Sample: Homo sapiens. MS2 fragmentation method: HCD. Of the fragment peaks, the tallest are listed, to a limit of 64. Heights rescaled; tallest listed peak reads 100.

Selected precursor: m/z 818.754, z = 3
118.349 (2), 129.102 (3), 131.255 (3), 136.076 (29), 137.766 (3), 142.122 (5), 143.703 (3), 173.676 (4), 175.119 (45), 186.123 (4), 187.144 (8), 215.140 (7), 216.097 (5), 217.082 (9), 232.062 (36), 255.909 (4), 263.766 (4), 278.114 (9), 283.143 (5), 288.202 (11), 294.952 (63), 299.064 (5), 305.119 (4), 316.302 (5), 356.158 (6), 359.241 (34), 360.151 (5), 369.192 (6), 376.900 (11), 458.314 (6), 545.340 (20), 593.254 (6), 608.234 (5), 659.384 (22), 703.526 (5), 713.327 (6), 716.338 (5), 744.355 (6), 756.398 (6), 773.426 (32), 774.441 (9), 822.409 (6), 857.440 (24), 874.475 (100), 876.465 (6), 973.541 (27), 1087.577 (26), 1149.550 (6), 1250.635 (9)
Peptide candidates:
- ITNSASSTLLSEYNVTNNSVALR | 99%
PTMs: none | Molecular formula: C103H172N30O39 | Calculated monoisotopic mass: 2453.2398 Da | Explained intensity: 65% | Backbone bonds with an ion: 12 of 22 | Stretches of unproven order: I1-T2, N3-E12
Ions assigned: [(175.119, "y1"), (288.202, "y2"), (359.241, "y3"), (458.314, "y4"), (545.340, "y5"), (659.384, "y6"), (773.426, "y7"), (874.475, "y8"), (973.541, "y9"), (1087.577, "y10"), (1250.635, "y11"), (215.140, "b2"), (756.398, "y7-NH3"), (744.355, "b8-H2O"), (857.440, "b9-H2O"), (187.144, "a2"), (216.097, "TN internal"), (217.082, "SE internal"), (278.114, "YN internal"), (360.151, "NSAS internal"), (136.076, "Y immonium")]